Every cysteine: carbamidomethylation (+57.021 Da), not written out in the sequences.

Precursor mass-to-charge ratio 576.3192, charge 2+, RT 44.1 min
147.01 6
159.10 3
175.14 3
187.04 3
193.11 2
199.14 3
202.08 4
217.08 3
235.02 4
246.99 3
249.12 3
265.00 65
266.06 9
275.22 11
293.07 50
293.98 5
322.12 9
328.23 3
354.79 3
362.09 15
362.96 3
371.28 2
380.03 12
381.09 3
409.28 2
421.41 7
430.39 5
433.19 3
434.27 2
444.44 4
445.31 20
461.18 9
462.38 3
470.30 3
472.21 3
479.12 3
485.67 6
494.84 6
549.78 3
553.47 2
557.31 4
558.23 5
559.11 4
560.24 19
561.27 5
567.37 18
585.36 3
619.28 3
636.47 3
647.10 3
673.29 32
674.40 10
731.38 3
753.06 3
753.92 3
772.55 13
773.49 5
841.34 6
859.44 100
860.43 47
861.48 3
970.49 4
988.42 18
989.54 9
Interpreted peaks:
ion	m/z
y1 +K	147.01
y2 +K	275.22
y4 +GL	445.31
y5 +D	560.24
y6 +I	673.29
y7 +V	772.55
y8 +S	859.44
b2 +YE	293.07
b3 +S	380.03
b4 +V	479.12
y3-NH3	371.28
y8-H2O	841.34
y9-H2O	970.49
b3-H2O	362.09
b4-H2O	461.18
a2	265.00
y9 or b9-NH3	988.42
parent-H2O^2+	567.37
b3-H2O isotope	362.96
b3 isotope	381.09
y5 isotope	561.27
y6 isotope	674.40
y7 isotope	773.49
y8 isotope	860.43
Peptide candidates:
  YESVIDGLKK: 0.99
Calculated mass: 1150.6234 Da
Mass error: +0.4 ppm
Backbone bonds with an ion: 7 of 9
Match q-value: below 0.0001
Protein's organism: Filifactor alocis
Observed mass: 1150.624 Da

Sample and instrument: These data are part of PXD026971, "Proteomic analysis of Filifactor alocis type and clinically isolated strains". The specimen is from Filifactor alocis. Sample details: material: cells; medium: fastidious anaerobe agar; time: 3 days; extract: tryptic digest (PreOmics iST). Protease for the digest: trypsin. Mass spectrometer Orbitrap Fusion, fragmentation HCD. Low-resolution MS/MS; allow 0.5 m/z on fragment masses.